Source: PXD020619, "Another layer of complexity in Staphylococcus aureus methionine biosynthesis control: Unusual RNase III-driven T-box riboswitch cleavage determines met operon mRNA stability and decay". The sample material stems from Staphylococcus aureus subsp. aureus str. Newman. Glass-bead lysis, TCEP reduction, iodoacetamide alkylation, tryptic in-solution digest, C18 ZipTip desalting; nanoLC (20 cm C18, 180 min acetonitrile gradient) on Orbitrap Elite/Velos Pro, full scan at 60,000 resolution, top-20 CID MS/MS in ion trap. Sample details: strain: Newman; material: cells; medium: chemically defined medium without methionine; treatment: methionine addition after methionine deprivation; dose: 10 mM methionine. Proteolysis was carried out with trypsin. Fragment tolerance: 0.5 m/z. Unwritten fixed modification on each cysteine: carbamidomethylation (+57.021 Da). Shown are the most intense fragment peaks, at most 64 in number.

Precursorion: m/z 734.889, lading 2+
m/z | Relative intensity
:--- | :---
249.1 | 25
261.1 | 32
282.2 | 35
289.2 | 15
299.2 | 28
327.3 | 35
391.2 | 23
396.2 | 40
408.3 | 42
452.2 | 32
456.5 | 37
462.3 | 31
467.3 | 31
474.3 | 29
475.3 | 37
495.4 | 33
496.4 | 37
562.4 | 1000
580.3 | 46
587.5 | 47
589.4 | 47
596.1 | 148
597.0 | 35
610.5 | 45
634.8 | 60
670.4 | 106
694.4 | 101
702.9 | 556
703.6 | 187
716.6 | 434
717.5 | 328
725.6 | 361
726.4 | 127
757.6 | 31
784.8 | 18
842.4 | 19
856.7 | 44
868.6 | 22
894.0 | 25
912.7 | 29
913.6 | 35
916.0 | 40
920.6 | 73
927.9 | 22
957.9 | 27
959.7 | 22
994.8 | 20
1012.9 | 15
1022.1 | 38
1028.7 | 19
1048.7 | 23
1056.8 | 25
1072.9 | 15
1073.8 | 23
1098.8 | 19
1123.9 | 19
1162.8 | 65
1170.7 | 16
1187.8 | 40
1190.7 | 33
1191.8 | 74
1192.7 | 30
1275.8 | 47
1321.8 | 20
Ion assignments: 282.2 = y2, 396.2 = y3, 610.5 = y5, 757.6 = y6, 920.6 = y7, 1048.7 = y8, 1162.8 = y9, 1275.8 = y10, 1073.8 = b9, 1187.8 = b10, 694.4 = b6-H2O, 1056.8 = b9-NH3, 1170.7 = b10-NH3, 725.6 = precursor-H2O²⁺
Leading candidate: GK(+8)LNQYM(ox)TLNPR(+10)
Chance of being right: 99%
Mods: a heavy SILAC label on K2, oxidation on M7 and a heavy SILAC label on R12
Elemental formula: C50[13C]12H103N13[15N]6O19S
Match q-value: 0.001
Protein's organism: Staphylococcus aureus